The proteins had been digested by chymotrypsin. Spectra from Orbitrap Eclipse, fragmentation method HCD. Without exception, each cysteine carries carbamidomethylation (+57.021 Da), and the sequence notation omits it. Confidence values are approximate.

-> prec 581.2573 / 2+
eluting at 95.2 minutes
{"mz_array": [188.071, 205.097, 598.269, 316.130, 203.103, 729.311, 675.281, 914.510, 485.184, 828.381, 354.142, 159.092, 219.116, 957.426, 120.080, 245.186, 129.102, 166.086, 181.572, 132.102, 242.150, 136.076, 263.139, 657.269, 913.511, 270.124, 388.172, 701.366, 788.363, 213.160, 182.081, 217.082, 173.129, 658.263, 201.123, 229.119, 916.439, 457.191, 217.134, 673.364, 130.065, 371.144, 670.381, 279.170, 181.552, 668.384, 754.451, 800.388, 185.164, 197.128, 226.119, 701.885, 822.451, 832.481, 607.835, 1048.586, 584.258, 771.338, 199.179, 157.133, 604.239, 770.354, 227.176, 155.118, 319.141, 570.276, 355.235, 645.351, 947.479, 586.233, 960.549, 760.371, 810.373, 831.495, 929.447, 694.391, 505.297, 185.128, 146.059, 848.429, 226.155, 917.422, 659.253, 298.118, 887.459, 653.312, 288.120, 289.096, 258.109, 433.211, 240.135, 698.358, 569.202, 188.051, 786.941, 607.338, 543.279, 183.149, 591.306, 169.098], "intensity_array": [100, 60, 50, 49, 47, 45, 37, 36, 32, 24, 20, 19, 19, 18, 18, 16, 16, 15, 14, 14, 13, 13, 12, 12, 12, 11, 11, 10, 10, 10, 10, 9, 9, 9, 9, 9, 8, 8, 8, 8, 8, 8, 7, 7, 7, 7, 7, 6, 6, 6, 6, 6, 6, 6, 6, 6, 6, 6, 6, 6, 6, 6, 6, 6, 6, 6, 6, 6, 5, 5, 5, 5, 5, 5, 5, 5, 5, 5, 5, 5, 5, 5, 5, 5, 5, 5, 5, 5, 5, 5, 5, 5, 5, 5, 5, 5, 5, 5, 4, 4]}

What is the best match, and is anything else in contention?
TDHMLMVEW
Match confidence: very high

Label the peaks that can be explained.
  159.092 Imm-W
  205.097 y1+
  217.082 b2+
  316.130 y2-H2O+
  354.142 b3+
  433.211 y3+
  457.191 a4+
  485.184 b4+
  570.276 a5+
  598.269 b5+
  729.311 b6+
  800.388 a7+
  810.373 b7-H2O+
  828.381 b7+
  957.426 b8+